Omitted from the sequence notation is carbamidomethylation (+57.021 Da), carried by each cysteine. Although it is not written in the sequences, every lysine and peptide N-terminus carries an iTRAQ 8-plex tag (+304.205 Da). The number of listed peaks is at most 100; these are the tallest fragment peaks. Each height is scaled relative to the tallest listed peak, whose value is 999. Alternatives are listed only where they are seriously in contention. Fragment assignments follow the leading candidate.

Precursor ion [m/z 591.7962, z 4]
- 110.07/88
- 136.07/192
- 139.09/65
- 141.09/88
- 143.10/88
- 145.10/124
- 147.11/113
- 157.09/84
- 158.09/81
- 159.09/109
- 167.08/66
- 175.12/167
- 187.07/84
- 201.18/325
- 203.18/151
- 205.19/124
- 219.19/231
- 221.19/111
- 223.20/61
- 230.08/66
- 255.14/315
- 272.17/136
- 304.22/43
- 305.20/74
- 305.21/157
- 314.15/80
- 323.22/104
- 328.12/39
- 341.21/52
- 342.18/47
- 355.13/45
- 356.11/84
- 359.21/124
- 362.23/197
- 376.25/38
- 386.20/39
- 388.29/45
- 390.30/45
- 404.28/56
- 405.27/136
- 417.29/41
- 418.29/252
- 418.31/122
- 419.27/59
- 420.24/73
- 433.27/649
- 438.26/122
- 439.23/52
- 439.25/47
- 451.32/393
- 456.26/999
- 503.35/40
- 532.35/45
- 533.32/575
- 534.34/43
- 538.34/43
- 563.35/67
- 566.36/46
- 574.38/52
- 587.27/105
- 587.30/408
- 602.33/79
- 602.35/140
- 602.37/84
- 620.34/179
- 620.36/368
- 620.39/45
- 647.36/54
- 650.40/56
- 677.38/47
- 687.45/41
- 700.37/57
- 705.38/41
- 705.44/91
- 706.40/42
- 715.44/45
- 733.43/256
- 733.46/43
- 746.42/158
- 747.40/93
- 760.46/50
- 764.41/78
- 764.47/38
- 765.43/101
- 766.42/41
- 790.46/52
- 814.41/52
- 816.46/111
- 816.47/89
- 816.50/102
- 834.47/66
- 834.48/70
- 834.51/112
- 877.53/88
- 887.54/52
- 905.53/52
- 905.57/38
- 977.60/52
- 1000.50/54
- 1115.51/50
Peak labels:
  175.12 y1
  272.17 y2
  359.21 y3
  456.26 y4
  587.30 y5
  700.37 y6
  814.41 y7
  1000.50 y9
  1115.51 y10
  533.32 b2
  620.36 b3
  733.43 b4
  834.48 b5
  905.53 b6
  158.09 y1-17
  255.14 y2-17
  342.18 y3-17
  439.23 y4-17
  602.35 b3-18
  715.44 b4-18
  816.47 b5-18
  390.30 a1
  705.44 a4
  877.53 a6
Best candidate: LDSLTASQEDADNIMPSPR, near certain, 99%
Molecular formula: C91[13C]7H162N27[15N]O37S
Share of listed intensity explained: 37%
Precursor neutral mass: 2363.156 Da

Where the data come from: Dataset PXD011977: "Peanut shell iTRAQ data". The analysed material came from Arachis hypogaea. The protein sample was treated with trypsin for digestion. What were the spectra measured on? TripleTOF 5600.